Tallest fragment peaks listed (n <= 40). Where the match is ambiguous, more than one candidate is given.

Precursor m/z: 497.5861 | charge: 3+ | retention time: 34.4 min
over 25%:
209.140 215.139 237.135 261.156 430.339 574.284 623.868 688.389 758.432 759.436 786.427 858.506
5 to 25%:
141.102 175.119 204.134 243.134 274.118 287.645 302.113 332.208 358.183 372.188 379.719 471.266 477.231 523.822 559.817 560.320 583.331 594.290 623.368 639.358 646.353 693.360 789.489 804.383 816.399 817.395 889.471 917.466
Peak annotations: 204.134 y1 +K[+57.0215], 261.156 y2 +G, 477.231 y4 +SE, 574.284 y5 +P, 287.645 y5++, 471.266 b4, 639.358 b6 +PA, 786.427 b7 +F, 917.466 b8 +M, 372.188 y3-H2O, 758.432 a7, 889.471 a8, 358.183 internal SNR
Top hit: ISNRPAFMPSEGK[+57.0215] - 45%; ISNRPAFMPSE[+57.0215]GK - 25%
Too few site-determining ions to place the modification firmly.

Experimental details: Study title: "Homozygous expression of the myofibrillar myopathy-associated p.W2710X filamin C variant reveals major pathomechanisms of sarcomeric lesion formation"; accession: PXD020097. The sample was sourced from Mus musculus. The study examines homozygous knock-in mice carrying the myofibrillar myopathy-associated filamin C p.W2711X truncation to uncover mechanisms of sarcomeric lesion formation. Type I and type II fibers were laser-microdissected from soleus muscle of homozygous and wild-type mice and compared by label-free spectral-counting proteomics. Conditions of this sample: material: soleus muscle fiber sarcoplasm, laser-microdissected; extract: tryptic digest. The proteins underwent trypsin digestion. Acquisition instrument: Q Exactive.